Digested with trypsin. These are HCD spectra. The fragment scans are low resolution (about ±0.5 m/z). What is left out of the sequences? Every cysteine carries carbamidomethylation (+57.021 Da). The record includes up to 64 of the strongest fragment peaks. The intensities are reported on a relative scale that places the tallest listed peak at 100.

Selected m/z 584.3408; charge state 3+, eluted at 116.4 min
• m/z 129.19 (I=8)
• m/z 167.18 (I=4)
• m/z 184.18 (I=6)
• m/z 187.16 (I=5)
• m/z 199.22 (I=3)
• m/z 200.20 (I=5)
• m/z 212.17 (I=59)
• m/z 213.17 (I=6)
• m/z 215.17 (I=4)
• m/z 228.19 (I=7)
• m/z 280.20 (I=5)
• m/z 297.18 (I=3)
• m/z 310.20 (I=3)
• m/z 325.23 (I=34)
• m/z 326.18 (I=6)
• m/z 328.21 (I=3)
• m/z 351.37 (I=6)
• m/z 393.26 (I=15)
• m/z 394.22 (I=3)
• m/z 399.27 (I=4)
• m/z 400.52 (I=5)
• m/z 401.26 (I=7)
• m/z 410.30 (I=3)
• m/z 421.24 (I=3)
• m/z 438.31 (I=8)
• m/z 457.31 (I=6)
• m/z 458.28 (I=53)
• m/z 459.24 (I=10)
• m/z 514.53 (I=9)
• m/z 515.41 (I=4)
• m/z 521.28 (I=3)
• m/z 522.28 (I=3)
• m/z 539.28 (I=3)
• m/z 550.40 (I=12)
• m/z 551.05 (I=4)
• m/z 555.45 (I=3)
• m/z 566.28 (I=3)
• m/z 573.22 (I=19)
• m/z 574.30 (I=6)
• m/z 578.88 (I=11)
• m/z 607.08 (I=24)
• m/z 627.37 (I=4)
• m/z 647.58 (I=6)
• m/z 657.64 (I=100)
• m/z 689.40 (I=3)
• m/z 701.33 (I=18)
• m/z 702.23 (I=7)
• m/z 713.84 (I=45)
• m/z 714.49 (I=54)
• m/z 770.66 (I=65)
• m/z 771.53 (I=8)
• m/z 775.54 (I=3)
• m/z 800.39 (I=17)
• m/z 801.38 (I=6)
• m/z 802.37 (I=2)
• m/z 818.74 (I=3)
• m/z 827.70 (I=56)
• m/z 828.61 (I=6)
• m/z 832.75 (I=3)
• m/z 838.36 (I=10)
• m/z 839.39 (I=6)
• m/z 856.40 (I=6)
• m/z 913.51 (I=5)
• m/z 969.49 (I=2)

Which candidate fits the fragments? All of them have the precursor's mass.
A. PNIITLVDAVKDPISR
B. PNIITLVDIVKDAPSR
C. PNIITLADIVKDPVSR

PNIITLADIVKDPVSR, labeled C. Matched b and y ion counts: 10 for A, 11 for B and 21 for C.

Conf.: 0.99
Annotated peaks:
  184.18 a2
  212.17 b2
  297.18 a3
  325.23 b3
  421.24 b4-NH3
  438.31 b4
  457.31 y8 2+
  458.28 y4
  459.24 y4 isotope
  521.28 b5-H2O
  522.28 b5-NH3
  539.28 b5
  550.40 y10 2+
  573.22 y5
  574.30 y5 isotope
  607.08 y11 2+
  647.58 b12 2+
  657.64 y12 2+
  701.33 y6
  702.23 y6 isotope
  713.84 y13 2+
  770.66 y14 2+
  800.39 y7
  801.38 y7 isotope
  827.70 y15 2+
  838.36 b8
  839.39 b8 isotope
  913.51 y8